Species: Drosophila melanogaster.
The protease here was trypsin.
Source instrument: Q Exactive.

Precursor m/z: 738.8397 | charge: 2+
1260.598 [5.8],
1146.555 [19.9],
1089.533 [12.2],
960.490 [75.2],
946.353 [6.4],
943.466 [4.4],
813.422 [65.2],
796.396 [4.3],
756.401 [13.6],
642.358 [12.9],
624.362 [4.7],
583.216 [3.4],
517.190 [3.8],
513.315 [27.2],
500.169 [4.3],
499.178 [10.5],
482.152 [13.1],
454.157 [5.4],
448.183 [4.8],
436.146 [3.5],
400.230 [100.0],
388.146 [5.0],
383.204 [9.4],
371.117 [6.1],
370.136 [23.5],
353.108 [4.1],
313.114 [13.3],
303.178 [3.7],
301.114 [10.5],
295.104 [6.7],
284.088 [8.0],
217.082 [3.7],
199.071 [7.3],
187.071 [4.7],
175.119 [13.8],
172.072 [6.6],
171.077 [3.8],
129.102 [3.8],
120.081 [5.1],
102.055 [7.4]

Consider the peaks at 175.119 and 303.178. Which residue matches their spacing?
Between the peaks lies a gap of 128.059, matching glutamine (Q), for which the residue mass is 128.059.

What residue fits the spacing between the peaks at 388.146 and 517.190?
Observed difference: 129.044. Matching residue: glutamate (E). Residue mass: 129.043.

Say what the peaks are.
ion	m/z
y1	175.119
y2	303.178
y3	400.230
y4	513.315
y5	642.358
y6	756.401
y7	813.422
y8	960.490
y9	1089.533
y10	1146.555
y11	1260.598
b2	217.082
b4	388.146
b5	517.190
y3-NH3	383.204
y7-NH3	796.396
y8-NH3	943.466
b2-H2O	199.071
b3-H2O	313.114
b4-H2O	370.136
b4-NH3	371.117
b5-H2O	499.178
b9-H2O	946.353
a1	102.055
int. NG	172.072
int. GE	187.071
int. NGE	301.114
int. NGEF	448.183
immonium F	120.081

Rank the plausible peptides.
ESNGEFGNELPQR (99%)

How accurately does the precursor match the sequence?
The m/z calculates to 738.8393, so the error is +0.5 ppm.

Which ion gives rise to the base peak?
m/z 400.230 corresponds to y3, i.e. the last 3 residues (PQR), charge 1+.